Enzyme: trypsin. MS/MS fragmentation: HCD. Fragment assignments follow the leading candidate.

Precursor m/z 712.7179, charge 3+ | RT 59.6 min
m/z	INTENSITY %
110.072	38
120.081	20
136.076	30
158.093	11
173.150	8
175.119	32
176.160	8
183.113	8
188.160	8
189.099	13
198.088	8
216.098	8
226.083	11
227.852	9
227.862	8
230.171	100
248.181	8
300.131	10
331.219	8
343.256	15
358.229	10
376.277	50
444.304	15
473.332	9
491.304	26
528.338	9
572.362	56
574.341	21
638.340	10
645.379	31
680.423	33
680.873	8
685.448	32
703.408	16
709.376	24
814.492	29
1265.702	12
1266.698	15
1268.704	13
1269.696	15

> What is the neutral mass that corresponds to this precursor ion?
From (m/z − 1.00728) × 3 we get 2135.132 Da.

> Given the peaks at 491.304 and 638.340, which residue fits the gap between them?
They sit 147.036 apart, and that matches methionine (M) with oxidation (residue mass 147.035).

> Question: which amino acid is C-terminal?
Lysine, i.e. K.

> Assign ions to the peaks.
y1 +K[+229.1629]	376.277
y2 +D	491.304
y3 +M[+15.9949]	638.340
y4 +A	709.376
b1 +[+229.1629]-I	343.256
b2 +T	444.304
b3 +Q	572.362
b4 +I	685.448
b5 +E	814.492
y3-CH4SO	574.341
y4-CH4SO	645.379
QNG internal	300.131
whole tag	230.171

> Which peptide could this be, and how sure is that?
1. [+229.1629]-ITQIESQNGNIAM[+15.9949]DK[+229.1629]	99%

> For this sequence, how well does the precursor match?
The theoretical m/z is 712.7172, which gives an error of +1.0 ppm.

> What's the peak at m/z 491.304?
Ion: y2. m/z: 491.304. Corresponds to the last 2 residues (DK), charge 1+.

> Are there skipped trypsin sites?
No missed cleavages.

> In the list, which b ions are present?
b1, b2, b3, b4 and b5.